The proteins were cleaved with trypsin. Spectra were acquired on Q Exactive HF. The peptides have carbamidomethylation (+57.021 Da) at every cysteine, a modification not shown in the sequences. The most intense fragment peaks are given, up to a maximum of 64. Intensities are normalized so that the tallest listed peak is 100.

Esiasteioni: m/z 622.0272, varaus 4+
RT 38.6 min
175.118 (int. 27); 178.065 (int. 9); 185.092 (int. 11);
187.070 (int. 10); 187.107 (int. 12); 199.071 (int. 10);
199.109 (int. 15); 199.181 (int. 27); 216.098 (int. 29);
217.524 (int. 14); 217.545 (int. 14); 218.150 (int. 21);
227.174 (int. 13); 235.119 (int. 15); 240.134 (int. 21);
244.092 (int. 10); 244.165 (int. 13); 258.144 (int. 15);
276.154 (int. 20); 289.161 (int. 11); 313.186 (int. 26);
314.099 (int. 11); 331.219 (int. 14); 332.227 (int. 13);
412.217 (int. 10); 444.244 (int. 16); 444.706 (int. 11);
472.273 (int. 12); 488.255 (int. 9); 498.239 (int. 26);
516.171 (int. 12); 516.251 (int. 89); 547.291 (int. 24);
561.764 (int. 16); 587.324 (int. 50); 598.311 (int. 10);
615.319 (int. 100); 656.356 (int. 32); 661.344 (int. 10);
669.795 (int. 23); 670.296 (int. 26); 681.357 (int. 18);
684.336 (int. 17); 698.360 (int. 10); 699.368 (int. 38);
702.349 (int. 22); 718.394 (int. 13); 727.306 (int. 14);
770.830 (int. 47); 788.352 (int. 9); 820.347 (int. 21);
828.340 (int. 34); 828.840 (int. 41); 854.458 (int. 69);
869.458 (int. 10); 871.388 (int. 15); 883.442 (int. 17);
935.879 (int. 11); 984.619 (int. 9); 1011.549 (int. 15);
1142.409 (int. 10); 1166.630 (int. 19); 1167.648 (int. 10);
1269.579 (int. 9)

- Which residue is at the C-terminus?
  That is arginine (R).

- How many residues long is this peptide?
  Residue count: 22.

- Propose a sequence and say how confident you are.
  1. RQGSSVSQDSDSEAYPEDSERR - 99%

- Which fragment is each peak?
  175.118 y1
331.219 y2
547.291 y4
444.706 y7(2+)
561.764 y9(2+)
669.795 y11(2+)
727.306 y12(2+)
770.830 y13(2+)
828.340 y14(2+)
935.879 y16(2+)
516.251 b5
615.319 b6
702.349 b7
871.388 y7-NH3
498.239 b5-H2O
684.336 b7-H2O
488.255 a5
587.324 a6
670.296 y11(2+)+i
828.840 y14(2+)+i

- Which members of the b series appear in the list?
  b5, b6 and b7.